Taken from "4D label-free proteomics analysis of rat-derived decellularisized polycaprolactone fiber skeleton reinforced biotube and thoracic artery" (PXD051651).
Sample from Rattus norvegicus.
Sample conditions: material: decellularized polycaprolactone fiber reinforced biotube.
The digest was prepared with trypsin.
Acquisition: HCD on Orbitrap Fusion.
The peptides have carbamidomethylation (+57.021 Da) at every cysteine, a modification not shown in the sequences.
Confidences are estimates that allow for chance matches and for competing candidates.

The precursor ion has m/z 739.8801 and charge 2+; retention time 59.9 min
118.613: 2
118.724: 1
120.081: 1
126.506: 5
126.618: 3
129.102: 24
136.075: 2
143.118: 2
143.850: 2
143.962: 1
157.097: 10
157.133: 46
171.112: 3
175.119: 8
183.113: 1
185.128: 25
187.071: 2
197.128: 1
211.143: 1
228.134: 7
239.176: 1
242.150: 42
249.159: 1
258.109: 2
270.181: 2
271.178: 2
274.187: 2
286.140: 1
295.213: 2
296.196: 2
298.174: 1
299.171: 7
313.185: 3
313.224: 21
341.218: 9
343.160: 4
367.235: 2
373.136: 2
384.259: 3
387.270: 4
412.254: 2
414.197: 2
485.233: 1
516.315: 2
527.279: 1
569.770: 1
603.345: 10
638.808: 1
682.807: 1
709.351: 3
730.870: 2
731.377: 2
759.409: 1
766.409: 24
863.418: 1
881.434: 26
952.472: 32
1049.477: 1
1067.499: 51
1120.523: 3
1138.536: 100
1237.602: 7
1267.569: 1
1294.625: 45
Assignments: 129.102 int GV-CO, 136.075 immonium Y, 143.118 int IG-CO, 157.097 int GV, 157.133 a2, 171.112 int IG, 175.119 y1, 185.128 b2, 187.071 int AD, 228.134 int GVA, 242.150 b3, 258.109 int ADA, 270.181 int IGV, 274.187 y2, 286.140 int VAD, 313.224 a4, 341.218 b4, 343.160 int GVAD, 373.136 int ADAD, 384.259 a5, 387.270 y3, 412.254 b5, 516.315 y4, 527.279 b6, 569.770 y10++, 603.345 y5, 638.808 y12-H2O++, 730.870 precursor-H2O++, 731.377 precursor-H2O++ iso1, 766.409 y6, 863.418 y7-H2O, 881.434 y7, 952.472 y8, 1067.499 y9, 1120.523 y10-H2O, 1138.536 y10, 1237.602 y11, 1294.625 y12
Candidate: AIGVADADYSELVR (0.99)
Formula: C64H103N17O23 | Error: +3.0 ppm | Share of listed intensity explained: 91% | Bonds covered: 12 of 13 | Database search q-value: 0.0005 | Termini: one end was not made by the enzyme | Order not fixed by the main ion series: A1-I2